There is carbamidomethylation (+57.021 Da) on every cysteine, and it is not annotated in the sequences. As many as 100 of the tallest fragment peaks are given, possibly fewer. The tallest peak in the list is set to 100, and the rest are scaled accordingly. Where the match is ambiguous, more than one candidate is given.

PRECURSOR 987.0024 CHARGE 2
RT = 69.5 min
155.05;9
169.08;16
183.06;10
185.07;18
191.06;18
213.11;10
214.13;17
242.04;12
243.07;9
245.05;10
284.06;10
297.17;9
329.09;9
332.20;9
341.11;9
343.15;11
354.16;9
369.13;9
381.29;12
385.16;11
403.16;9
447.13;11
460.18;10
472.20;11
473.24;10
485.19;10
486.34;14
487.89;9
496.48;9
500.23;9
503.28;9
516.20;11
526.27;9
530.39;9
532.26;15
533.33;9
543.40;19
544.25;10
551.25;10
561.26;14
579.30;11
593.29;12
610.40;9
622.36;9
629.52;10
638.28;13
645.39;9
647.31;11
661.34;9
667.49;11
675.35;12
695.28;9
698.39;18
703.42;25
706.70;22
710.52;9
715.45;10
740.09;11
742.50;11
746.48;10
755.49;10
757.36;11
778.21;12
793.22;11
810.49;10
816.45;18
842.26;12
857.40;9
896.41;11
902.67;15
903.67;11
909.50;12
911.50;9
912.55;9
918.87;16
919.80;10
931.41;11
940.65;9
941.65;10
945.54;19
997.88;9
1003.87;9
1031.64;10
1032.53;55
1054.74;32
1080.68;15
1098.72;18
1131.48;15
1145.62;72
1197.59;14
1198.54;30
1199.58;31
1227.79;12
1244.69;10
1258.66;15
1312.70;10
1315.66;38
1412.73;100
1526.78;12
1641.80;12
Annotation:
- 185.07: y1
- 385.16: y3
- 486.34: y4
- 543.40: y5
- 703.42: y6
- 816.45: y7
- 945.54: y8
- 1032.53: y9
- 1145.62: y10
- 1258.66: y11
- 1315.66: y12
- 1412.73: y13
- 1526.78: y14
- 1641.80: y15
- 332.20: b3
- 447.13: b4
- 561.26: b5
- 715.45: b7
- 941.65: b9
- 526.27: y5-NH3
- 698.39: b7-NH3
- 810.49: b8-H2O
- 191.06: a2
Peptide call: AFLDNPGILSELCGTLSR[+10.0083] [confident]
Elemental formula: C79[13C]6H139N19[15N]4O28S; Mass error: -3.1 ppm; Bonds covered: 14 of 17; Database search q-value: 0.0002; Protein: Armadillo repeat-containing protein 6 (ARMC6, Q6NXE6); Residues: 285-302; Taxon: Homo sapiens; Measured neutral mass: 1971.990 Da; Order not fixed by the main ion series: A1-L3, L16-S17

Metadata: The sample under study is from Homo sapiens. Experimental condition: strain: HEK293 Flp-In T-REx; material: whole cell lysate; medium: SILAC DMEM high glucose with 10% dialyzed FBS; time: 72 h after siRNA transfection; silac mix: TRABD siRNA versus non-targeting siRNA. Proteins were subjected to digestion with trypsin. Fragmentation: HCD; instrument: Orbitrap Ascend. Expect fragment mass errors of up to 0.5 m/z.